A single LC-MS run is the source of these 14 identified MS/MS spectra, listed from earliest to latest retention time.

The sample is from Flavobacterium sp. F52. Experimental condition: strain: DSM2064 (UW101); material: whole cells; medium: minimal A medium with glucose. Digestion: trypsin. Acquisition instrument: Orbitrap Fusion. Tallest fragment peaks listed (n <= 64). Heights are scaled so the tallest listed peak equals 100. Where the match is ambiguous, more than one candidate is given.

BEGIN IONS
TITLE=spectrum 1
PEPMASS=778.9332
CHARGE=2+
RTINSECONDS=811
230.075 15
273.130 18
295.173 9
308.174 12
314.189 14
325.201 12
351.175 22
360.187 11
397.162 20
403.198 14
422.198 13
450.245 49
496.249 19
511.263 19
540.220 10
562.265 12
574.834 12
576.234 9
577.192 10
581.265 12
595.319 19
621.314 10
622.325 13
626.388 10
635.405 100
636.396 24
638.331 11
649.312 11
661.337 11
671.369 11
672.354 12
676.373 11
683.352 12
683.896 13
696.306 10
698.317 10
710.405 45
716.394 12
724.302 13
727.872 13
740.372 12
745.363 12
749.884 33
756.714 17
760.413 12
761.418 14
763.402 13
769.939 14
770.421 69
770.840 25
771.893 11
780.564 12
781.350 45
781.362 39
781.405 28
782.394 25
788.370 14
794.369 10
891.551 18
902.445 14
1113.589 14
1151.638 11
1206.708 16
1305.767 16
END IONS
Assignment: HNVVSEQKPLHIR - 99%
Peak labels:
y5+: 635.405
y7+: 891.551
y10+: 1206.708
y11+: 1305.767
y12++: 710.405
b3+: 351.175
b4+: 450.245
b7+: 794.369
prec-H2O++: 769.939
prec-NH3++: 770.421

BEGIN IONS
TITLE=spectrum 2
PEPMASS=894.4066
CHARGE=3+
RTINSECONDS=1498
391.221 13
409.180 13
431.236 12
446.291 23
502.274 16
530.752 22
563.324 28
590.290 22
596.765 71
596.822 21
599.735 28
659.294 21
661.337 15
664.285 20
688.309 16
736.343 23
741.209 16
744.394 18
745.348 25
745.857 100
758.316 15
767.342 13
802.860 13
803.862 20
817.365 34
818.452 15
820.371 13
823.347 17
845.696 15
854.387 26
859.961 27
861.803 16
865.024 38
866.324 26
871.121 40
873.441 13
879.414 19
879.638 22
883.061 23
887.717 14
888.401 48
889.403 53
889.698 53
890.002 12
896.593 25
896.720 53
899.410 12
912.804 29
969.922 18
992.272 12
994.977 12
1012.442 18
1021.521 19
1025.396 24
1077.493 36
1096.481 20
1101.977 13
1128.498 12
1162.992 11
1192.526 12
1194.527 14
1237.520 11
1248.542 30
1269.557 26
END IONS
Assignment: RDEFNASKEDPNEEFEYHSPLK - 90%
Peak labels:
y6+: 744.394
y7+: 873.441
y12++: 745.348
y13++: 802.860
b7+: 820.371
b9+: 1077.493
b10+: 1192.526
b10++: 596.765
b19++: 1162.992
y5-H2O+: 563.324
y11-NH3++: 688.309
y12-H2O++: 736.343
b13-NH3++: 758.316
prec-H2O+++: 888.401

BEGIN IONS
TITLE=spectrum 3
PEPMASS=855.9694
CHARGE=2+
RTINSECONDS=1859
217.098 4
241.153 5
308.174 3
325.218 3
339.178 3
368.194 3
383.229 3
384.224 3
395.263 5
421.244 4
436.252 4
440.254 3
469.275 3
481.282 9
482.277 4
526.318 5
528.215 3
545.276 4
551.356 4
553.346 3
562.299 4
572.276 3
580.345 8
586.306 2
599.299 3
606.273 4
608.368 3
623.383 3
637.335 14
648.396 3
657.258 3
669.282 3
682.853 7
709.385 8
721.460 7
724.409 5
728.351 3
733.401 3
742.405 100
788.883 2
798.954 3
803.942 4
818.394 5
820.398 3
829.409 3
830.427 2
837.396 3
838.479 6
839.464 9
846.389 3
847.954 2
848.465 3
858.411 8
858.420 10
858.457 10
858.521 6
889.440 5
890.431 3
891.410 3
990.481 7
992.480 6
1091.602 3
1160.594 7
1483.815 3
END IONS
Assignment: NIPIIAVTAGAEKEER - 99%
Peak labels:
y7+: 818.394
y8+: 889.440
y9+: 990.481
y10++: 545.276
y11+: 1160.594
y12++: 637.335
y14+: 1483.815
y14++: 742.405
y15++: 798.954
b5+: 551.356
b7+: 721.460
y11-NH3++: 572.276
y14-H2O++: 733.401
b4-NH3+: 421.244
int. PIIA: 395.263

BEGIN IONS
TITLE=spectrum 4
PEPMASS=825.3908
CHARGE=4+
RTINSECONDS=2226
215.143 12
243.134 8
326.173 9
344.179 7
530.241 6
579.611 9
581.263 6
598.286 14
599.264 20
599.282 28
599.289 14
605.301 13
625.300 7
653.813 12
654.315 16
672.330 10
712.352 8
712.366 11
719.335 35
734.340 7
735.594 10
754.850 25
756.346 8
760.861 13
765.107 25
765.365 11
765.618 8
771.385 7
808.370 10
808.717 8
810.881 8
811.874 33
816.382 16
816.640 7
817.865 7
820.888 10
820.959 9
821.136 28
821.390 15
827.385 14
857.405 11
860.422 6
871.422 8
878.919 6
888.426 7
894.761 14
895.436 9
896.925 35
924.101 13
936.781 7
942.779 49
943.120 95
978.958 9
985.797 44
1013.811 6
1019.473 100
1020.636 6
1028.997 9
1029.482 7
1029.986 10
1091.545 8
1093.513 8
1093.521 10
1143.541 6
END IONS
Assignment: EITEGSIFHVETYGLNAMGSHANQLSAHER - 99%
Peak labels:
y5+: 599.289
y6+: 712.366
y11++: 625.300
y12++: 653.813
y13++: 719.335
y14++: 754.850
y15++: 811.874
y17++: 896.925
y17+++: 598.286
y19++: 1028.997
y20++: 1093.513
y24+++: 894.761
y26+++: 942.779
y27+++: 985.797
y28+++: 1019.473
b2+: 243.134
b3+: 344.179
b5+: 530.241
b12++: 672.330
y17-NH3++: 888.426
b3-H2O+: 326.173
b6-H2O+: 599.264
b7-H2O+: 712.352
a2+: 215.143
prec-H2O++++: 820.888
prec-NH3++++: 821.136
y12++ iso1: 654.315
prec-NH3++++ iso1: 821.390
y26+++ iso1: 943.120

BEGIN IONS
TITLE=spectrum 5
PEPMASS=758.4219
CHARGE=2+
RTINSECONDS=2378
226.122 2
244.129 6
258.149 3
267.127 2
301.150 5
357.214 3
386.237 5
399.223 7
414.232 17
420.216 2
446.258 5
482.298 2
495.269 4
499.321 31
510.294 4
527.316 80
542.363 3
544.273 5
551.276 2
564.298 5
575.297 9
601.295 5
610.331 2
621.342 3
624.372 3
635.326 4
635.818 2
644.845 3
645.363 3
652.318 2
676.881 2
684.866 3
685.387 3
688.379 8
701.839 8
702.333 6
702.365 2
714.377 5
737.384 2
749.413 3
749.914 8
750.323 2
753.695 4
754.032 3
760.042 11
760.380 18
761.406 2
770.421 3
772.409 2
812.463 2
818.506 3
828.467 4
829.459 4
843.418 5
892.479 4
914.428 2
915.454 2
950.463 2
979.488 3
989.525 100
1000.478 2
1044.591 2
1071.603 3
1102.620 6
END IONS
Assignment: KDGLIPGFIEGIEK - 90%; alternatively KDGLIPGFLEGLEK - 5%
The I/L forms fit the peaks equally well.
Peak labels, assuming the first:
y4+: 446.258
y5+: 575.297
y6+: 688.379
y8+: 892.479
y9+: 989.525
y9++: 495.269
y10+: 1102.620
b2+: 244.129
b3+: 301.150
b4+: 414.232
b5+: 527.316
b6+: 624.372
b8+: 828.467
b11++: 564.298
y2-H2O+: 258.149
b2-H2O+: 226.122
b5-NH3+: 510.294
a4+: 386.237
a5+: 499.321
prec-H2O++: 749.413
prec-NH3++: 749.914
int. DGLI: 399.223
int. PGFIE: 544.273
int. PGFIEG: 601.295

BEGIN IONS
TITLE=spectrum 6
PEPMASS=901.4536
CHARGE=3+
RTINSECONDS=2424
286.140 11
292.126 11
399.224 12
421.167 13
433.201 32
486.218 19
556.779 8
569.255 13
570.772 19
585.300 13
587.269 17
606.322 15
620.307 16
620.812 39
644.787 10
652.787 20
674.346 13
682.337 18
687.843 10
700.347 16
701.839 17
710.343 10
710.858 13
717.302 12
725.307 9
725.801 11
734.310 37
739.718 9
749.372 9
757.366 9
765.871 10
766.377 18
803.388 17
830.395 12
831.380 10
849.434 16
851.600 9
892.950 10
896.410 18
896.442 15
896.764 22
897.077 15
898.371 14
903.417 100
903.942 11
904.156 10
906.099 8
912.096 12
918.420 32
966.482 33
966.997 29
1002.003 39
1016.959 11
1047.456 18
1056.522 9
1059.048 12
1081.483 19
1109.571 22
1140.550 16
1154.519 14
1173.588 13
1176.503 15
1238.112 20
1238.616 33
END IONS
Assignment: NIEETIAFSDVQNNPELDKIVGEK - 90%
Peak labels:
y15++: 849.434
y16++: 892.950
y17++: 966.482
y18++: 1002.003
y21++: 1173.588
y22++: 1238.112
b4+: 486.218
b5+: 587.269
b6+: 700.347
b5-H2O+: 569.255
b6-H2O+: 682.337
y22++ iso1: 1238.616

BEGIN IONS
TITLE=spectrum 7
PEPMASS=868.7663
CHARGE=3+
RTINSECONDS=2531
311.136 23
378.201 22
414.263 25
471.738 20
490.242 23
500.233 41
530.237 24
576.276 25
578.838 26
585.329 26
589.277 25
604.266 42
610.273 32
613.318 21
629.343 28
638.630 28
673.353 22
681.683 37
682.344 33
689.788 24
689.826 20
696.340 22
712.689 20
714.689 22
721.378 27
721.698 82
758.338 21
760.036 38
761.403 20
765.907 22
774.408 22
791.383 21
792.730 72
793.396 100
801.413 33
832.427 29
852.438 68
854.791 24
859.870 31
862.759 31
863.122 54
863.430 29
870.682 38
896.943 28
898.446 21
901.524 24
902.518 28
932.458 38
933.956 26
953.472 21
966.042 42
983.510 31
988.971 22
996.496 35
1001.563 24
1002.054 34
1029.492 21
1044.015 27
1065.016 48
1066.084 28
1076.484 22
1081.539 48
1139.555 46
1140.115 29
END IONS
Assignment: DIVDGIQAVKHEIEDFKYEAER - 90%
Peak labels:
y7++: 471.738
y14++: 896.943
y15++: 932.458
y16++: 996.496
y18++: 1081.539
y20+++: 792.730
b5+: 500.233
b6+: 613.318
b14++: 774.408
y17-H2O++: 1044.015
b14-NH3++: 765.907
prec-H2O+++: 862.759

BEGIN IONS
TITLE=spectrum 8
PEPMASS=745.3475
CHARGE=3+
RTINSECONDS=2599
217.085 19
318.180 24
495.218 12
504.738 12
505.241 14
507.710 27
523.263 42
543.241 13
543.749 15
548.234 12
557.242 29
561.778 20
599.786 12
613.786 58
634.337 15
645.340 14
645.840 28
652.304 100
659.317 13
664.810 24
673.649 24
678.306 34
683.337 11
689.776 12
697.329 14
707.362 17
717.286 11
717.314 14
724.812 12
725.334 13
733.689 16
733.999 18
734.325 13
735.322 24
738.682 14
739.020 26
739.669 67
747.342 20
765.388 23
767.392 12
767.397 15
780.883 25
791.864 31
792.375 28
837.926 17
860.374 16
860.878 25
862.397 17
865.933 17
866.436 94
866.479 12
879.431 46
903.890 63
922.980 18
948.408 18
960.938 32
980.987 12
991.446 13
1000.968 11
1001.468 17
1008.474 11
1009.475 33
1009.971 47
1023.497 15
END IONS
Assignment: TDEDFRSYVLENLENFSR - 90%
Peak labels:
y4+: 523.263
y5+: 652.304
y6+: 765.388
y7+: 879.431
y8+: 1008.474
y8++: 504.738
y16++: 1009.475
b2+: 217.085
b8++: 507.710
b9++: 557.242
b10++: 613.786
b11++: 678.306
b12++: 735.322
b13++: 791.864
y7-NH3+: 862.397
y8-NH3+: 991.446
y11-H2O++: 683.337
y16-NH3++: 1000.968
b9-H2O++: 548.234
prec-NH3+++: 739.669
y8++ iso1: 505.241
y16-NH3++ iso1: 1001.468
y16++ iso1: 1009.971

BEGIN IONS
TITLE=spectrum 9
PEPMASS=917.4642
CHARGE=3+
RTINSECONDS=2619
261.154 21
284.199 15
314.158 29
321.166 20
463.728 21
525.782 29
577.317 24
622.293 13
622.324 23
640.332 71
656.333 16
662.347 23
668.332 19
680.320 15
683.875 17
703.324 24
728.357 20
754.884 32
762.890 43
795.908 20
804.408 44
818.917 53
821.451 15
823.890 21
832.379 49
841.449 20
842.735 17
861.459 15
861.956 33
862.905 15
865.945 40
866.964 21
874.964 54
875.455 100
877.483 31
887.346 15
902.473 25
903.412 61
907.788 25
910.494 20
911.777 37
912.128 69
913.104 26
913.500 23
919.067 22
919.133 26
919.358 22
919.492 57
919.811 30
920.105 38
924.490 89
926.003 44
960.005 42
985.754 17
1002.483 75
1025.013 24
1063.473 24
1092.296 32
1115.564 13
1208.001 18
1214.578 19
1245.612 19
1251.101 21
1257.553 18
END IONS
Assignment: IHISVGDVLDTEIDQIVAENDNVNK - 90%
Peak labels:
y2+: 261.154
y6+: 703.324
y7+: 832.379
y8+: 903.412
y9+: 1002.483
y10+: 1115.564
y11++: 622.324
b8+: 821.451
b12++: 640.332
b16++: 874.964
b17++: 924.490
b18++: 960.005
b23++: 1245.612
b16-H2O++: 865.945
prec-NH3+++: 911.777
int. IVA: 284.199

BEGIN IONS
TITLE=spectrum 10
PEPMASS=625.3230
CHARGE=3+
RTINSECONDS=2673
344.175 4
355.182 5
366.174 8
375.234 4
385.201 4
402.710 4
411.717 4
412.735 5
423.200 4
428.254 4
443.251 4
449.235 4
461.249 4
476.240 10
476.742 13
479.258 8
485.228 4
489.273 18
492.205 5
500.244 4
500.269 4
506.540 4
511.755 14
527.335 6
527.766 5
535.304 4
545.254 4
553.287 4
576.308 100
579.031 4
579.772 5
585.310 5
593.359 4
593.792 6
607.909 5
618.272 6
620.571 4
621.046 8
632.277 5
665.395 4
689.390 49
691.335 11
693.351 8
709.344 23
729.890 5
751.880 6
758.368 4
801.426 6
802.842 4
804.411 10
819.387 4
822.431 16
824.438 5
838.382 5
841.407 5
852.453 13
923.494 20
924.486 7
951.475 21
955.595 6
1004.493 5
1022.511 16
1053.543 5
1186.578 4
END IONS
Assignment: EHVLETLEAYISNLSR - 99%
Peak labels:
y3+: 375.234
y4+: 489.273
y5+: 576.308
y6+: 689.390
y7+: 852.453
y8+: 923.494
b3+: 366.174
b4+: 479.258
b6+: 709.344
b6++: 355.182
b7+: 822.431
b7++: 411.717
b8+: 951.475
b8++: 476.240
b9+: 1022.511
b9++: 511.755
b12++: 693.351
b4-H2O+: 461.249
b6-H2O+: 691.335
b7-H2O+: 804.411
b7-H2O++: 402.710
b9-H2O+: 1004.493
int. VLET: 443.251

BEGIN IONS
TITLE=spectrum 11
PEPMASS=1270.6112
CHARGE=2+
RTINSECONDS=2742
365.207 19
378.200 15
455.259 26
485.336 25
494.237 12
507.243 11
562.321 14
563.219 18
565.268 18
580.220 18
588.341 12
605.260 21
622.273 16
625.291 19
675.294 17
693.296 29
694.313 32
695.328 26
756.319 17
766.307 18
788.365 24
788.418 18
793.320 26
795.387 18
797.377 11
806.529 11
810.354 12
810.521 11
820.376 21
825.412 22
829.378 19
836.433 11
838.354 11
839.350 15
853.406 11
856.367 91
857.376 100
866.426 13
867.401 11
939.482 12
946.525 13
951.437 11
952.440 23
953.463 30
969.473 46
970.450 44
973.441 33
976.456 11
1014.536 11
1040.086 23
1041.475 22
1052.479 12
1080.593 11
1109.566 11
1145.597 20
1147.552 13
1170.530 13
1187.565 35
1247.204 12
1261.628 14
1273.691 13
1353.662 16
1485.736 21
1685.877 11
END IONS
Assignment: TIYEDAYIFAPNLYAMGLMTSR - 90%
Peak labels:
y4+: 494.237
y7+: 795.387
y8+: 866.426
y12+: 1353.662
b3+: 378.200
b4+: 507.243
b5+: 622.273
b6+: 693.296
b7+: 856.367
b8+: 969.473
b10+: 1187.565
b6-H2O+: 675.294
b7-H2O+: 838.354
b8-H2O+: 951.437
prec-H2O++: 1261.628
b7+ iso1: 857.376

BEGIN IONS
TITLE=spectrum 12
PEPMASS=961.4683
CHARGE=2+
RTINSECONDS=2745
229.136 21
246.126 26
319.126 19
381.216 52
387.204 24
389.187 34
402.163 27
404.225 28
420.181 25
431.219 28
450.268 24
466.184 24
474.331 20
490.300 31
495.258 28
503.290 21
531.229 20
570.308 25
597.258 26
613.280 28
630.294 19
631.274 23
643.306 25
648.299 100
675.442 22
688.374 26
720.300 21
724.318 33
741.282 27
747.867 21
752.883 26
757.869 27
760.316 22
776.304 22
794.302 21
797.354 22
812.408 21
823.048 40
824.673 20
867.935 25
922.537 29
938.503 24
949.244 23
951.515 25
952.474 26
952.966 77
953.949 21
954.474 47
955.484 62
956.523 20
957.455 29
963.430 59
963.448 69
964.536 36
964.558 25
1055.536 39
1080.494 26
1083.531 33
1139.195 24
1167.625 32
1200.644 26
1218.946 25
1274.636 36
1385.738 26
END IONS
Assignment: FGTNEVGEFVSNFIFSK - 90%
Peak labels:
y3+: 381.216
y11+: 1274.636
b4+: 420.181
b6+: 648.299
b10+: 1080.494
b5-H2O+: 531.229
b6-H2O+: 630.294
b6-NH3+: 631.274
b9-H2O+: 963.430
prec-H2O++: 952.474
prec-NH3++: 952.966
int. GTNE: 402.163
int. FIFS: 495.258

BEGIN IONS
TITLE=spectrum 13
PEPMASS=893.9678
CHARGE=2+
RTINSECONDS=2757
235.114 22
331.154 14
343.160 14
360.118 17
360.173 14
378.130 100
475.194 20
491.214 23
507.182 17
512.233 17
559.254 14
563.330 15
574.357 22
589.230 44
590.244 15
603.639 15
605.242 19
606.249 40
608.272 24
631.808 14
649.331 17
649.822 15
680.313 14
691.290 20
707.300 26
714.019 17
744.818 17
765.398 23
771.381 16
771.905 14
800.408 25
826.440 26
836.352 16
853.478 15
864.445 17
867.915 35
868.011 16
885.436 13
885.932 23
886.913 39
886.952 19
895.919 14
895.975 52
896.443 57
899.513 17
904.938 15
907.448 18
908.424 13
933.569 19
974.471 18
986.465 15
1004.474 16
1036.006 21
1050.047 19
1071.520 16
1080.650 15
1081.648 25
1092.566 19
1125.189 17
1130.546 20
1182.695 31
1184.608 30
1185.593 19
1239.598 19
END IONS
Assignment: YNDNVTFFVISIINK - 90%
Peak labels:
y5+: 574.357
y8+: 933.569
y9+: 1080.650
b4+: 507.182
b5+: 606.249
b6+: 707.300
b5-NH3+: 589.230
b7-H2O+: 836.352

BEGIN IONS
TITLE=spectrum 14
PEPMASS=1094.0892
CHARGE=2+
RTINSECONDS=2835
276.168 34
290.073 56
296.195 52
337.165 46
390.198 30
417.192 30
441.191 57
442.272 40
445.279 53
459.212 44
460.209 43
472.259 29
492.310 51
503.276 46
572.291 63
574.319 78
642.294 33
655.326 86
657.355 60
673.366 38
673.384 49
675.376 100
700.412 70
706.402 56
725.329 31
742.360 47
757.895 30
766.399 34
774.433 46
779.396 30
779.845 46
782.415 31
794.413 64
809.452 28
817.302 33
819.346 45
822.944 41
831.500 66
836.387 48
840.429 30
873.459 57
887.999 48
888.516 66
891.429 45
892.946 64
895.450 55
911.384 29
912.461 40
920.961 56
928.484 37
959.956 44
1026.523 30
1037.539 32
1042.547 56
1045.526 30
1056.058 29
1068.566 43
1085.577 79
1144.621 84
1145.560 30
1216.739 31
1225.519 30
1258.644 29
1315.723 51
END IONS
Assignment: TDELLTSLGIGEALVTALNEK - 85%; alternatively TDEIITSLGIGEALVTALNEK - 5%
The I/L forms fit the peaks equally well.
Peak labels, assuming the first:
y3+: 390.198
y4+: 503.276
y5+: 574.319
y6+: 675.376
y7+: 774.433
y11+: 1144.621
b4+: 459.212
b5+: 572.291
b8+: 873.459
y6-H2O+: 657.355
b4-H2O+: 441.191
b6-H2O+: 655.326
b7-H2O+: 742.360
b9-H2O+: 912.461
prec-NH3++: 1085.577